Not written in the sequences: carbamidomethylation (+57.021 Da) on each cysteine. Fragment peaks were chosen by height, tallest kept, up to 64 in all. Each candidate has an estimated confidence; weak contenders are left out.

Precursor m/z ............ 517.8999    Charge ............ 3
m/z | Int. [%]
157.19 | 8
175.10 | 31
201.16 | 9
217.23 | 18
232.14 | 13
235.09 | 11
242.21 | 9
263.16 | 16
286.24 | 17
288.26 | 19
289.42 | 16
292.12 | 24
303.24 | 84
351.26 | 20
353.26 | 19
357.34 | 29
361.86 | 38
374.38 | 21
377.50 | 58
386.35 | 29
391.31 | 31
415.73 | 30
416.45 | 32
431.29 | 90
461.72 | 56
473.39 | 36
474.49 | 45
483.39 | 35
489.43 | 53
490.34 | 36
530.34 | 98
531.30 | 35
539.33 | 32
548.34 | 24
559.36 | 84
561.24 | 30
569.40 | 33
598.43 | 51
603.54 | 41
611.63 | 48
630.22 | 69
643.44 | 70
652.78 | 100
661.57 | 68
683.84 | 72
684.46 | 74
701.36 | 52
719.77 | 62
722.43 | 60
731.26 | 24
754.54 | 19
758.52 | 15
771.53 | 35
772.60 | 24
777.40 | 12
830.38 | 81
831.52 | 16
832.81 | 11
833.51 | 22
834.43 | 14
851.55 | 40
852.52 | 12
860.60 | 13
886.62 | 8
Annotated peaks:
157.19 y1-H2O
175.10 y1
232.14 y2
286.24 b3 or y3-NH3
303.24 y3
351.26 b7++
357.34 b4
415.73 b8++
431.29 y4
461.72 y8++
559.36 y5
561.24 b10++
598.43 y10++
630.22 b6
701.36 b7
719.77 y13++
722.43 y6
830.38 b8
831.52 b8 isotope
851.55 y7
852.52 y7 isotope
Top hit: [+26.0157]-SGDACIAEYQQAGR (confidence 80%)
Measured neutral mass: 1550.678 Da

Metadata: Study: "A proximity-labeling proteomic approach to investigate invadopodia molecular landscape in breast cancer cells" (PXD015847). Sampled organism(s): Homo sapiens. Conditions of this sample: strain: MDA-MB-231; material: cells; extract: avidin pulldown of biotinylated proteins. For digestion, trypsin was used. Analysis was carried out on LTQ Orbitrap Velos. Fragment m/z values are accurate only to about 0.5.